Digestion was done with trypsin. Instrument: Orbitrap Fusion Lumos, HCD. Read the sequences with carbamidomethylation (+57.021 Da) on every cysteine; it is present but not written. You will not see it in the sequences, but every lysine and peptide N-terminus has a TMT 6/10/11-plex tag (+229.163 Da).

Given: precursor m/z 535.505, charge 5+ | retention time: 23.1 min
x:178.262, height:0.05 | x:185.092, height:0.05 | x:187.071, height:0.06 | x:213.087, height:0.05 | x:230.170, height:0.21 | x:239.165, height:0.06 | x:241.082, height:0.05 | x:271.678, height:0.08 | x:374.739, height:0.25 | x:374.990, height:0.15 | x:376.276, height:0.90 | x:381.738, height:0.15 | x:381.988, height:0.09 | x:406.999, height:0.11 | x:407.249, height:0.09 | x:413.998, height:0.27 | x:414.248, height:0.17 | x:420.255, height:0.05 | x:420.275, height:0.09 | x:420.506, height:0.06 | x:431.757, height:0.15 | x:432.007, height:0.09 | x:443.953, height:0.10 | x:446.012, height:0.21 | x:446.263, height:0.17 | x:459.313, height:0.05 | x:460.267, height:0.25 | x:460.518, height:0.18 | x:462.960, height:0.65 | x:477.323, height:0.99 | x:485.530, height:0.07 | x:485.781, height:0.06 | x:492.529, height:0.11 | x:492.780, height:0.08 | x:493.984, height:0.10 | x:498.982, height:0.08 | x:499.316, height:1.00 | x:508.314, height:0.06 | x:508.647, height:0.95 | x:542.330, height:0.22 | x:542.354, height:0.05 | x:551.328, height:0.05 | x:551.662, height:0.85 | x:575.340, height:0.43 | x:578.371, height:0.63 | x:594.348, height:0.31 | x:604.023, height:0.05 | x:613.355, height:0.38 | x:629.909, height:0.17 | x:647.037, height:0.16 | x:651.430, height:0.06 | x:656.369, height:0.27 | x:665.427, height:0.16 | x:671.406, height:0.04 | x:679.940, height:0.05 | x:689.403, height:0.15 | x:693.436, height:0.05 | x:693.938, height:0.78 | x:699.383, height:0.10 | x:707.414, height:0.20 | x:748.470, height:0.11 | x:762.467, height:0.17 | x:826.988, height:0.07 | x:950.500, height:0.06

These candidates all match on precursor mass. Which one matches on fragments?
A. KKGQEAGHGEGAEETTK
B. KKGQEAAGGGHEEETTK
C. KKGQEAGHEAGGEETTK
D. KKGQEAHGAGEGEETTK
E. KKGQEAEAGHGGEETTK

Option C: KKGQEAGHEAGGEETTK. Number of matched b and y ions: 16 for A, 12 for B, 21 for C, 16 for D and 15 for E.

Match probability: 0.99
Ions assigned:
mz,ion
376.28,y1
477.32,y2
239.17,y2^2
578.37,y3
707.41,y4
950.50,y7
629.91,b5^2
420.28,b5^3
665.43,b6^2
443.95,b6^3
693.94,b7^2
462.96,b7^3
762.47,b8^2
508.65,b8^3
826.99,b9^2
551.66,b9^3
575.34,b10^3
594.35,b11^3
613.36,b12^3
656.37,b13^3
699.38,b14^3
459.31,y2-18
689.40,y4-18
187.07,internal GE
230.17,intact tag